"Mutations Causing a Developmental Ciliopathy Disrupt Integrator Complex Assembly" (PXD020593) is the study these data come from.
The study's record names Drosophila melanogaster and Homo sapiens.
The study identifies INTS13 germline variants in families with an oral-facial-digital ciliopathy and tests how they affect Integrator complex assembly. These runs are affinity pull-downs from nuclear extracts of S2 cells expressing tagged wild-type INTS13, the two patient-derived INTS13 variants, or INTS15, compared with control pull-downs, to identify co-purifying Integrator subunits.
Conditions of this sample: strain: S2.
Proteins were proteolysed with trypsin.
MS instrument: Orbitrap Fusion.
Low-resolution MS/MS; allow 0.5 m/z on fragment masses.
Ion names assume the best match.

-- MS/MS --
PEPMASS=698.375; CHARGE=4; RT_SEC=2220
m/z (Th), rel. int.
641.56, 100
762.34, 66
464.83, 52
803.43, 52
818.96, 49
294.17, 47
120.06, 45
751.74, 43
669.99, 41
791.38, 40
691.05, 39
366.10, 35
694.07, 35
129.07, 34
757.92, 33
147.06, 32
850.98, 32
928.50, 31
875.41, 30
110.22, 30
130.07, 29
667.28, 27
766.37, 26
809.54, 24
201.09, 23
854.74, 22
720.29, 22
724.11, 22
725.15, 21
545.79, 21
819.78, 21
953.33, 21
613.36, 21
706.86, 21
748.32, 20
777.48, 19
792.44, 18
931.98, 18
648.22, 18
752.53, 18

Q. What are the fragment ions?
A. 147.06: y1, 294.17: y2, 720.29: y6, 791.38: y7, 928.50: y8, 464.83: y8 2+, 777.48: y14 2+, 850.98: y15 2+, 613.36: y16 3+, 766.37: y20 3+, 854.74: y22 3+, 366.10: b3, 953.33: b8, 545.79: b9 2+, 669.99: b11 2+, 762.34: b13 2+, 818.96: b14 2+, 875.41: b15 2+, 931.98: b16 2+, 667.28: b17 3+, 691.05: b18 3+, 724.11: b19 3+, 757.92: b20 3+, 129.07: y1-H2O, 201.09: a2, 694.07: prec-H2O 4+, 120.06: immonium F, 792.44: y7 isotope

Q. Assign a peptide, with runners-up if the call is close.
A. DLHQAC(cam)IDHFTGQLLLHAVTLIFK, very high, 99%

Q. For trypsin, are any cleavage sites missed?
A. It has none.

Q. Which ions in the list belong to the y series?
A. y1, y2, y6, y7, y8, y14, y15, y16, y20 and y22.

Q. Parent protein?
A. E3 SUMO-protein ligase RanBP2 (Nup358, A0A0B4K7J2, Drosophila melanogaster), residues 294 to 317.

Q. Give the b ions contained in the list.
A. b3, b8, b9, b11, b13, b14, b15, b16, b17, b18, b19 and b20.